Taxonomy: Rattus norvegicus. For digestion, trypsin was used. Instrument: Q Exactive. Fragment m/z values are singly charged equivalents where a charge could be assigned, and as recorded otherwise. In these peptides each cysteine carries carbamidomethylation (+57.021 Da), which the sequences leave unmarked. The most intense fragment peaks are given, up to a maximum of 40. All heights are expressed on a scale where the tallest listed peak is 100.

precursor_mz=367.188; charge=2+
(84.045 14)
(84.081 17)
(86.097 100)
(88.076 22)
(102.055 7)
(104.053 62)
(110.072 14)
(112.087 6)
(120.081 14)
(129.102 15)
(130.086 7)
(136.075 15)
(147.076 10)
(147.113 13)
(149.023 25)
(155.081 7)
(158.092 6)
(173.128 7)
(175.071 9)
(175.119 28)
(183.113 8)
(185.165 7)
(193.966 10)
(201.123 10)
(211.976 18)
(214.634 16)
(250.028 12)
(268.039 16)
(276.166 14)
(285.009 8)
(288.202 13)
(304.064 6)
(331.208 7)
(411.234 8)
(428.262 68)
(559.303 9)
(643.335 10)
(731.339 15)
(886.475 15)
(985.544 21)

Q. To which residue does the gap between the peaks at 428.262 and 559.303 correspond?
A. Gap: 131.041 | Match: methionine (M) | Residue mass: 131.040

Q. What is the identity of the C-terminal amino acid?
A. Arginine (R).

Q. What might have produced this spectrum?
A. SSMPGVR
Confidence in the match: near certain

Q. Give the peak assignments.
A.
- 175.119: y1
- 331.208: y3
- 428.262: y4
- 214.634: y4^2
- 559.303: y5
- 175.071: b2
- 158.092: y1-NH3
- 411.234: y4-NH3
- 147.076: a2
- 104.053: immonium M
- 112.087: immonium R-NH3

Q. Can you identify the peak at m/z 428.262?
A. That peak, m/z 428.262, is y4: the last 4 residues (PGVR), charge 1+.

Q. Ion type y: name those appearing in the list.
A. y1, y3, y4 and y5.

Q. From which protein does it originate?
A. Vimentin (Vim, P31000), residues 72 to 78.

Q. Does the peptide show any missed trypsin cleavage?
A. Zero missed sites.